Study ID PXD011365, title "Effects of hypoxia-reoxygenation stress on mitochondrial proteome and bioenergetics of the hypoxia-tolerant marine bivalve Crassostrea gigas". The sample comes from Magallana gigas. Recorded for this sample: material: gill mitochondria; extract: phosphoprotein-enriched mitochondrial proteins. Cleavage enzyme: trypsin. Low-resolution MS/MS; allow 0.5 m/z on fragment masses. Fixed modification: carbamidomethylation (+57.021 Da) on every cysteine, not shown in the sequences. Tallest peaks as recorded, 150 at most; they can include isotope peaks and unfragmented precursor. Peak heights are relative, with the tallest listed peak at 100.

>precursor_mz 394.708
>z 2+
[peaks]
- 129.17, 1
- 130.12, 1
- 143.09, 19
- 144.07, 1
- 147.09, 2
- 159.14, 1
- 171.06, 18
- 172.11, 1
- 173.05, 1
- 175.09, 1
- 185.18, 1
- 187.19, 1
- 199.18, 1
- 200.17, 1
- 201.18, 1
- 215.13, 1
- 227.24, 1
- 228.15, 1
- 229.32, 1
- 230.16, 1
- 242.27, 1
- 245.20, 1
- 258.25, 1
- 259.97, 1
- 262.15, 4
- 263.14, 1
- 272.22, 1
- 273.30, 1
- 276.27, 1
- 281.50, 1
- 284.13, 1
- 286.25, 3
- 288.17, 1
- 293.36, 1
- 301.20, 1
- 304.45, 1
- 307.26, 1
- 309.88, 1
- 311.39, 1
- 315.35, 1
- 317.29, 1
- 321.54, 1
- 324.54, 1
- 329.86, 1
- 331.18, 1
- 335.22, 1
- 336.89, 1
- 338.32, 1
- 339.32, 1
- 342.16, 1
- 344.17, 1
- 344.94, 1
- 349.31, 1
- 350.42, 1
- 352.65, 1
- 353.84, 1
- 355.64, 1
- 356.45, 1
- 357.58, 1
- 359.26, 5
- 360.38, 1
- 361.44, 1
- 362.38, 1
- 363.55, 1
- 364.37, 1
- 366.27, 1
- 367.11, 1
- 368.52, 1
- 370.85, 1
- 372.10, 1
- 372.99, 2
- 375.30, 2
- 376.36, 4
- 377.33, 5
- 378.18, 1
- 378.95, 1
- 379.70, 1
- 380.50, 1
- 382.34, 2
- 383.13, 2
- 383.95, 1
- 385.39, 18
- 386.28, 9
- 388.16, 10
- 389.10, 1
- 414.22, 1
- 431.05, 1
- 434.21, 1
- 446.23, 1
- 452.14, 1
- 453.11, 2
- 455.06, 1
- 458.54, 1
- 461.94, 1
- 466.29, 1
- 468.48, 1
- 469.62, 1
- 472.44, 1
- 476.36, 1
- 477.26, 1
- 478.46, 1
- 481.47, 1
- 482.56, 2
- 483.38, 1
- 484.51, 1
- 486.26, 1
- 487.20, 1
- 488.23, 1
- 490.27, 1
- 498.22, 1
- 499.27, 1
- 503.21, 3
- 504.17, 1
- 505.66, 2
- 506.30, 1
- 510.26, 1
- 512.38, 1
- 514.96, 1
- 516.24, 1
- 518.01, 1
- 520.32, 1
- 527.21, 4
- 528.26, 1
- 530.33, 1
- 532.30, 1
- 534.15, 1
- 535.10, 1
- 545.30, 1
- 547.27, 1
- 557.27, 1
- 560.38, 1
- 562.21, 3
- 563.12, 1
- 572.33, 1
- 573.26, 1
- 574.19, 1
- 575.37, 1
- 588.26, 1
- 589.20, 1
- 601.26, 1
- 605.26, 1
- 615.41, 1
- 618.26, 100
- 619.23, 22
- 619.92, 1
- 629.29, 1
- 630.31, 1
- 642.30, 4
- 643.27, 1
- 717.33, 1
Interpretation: AVDQLDK (0.90)
Modifications: none | Chemical formula: C33H57N9O13 | Monoisotopic mass: 787.4076 Da | Matched intensity: 59% | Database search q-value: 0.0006 | Order taken from the database: Q4-L5
Fragment assignments: 618.26 -> y5; 619.23 -> y5 isotope; 143.09 -> a2; 385.39 -> precursor-H2O++; 171.06 -> b2; 359.26 -> y6++; 642.30 -> b6; 262.15 -> y2; 527.21 -> b5; 503.21 -> y4; 286.25 -> b3; 147.09 -> y1; 504.17 -> y4 isotope; 643.27 -> b6 isotope; 528.26 -> b5 isotope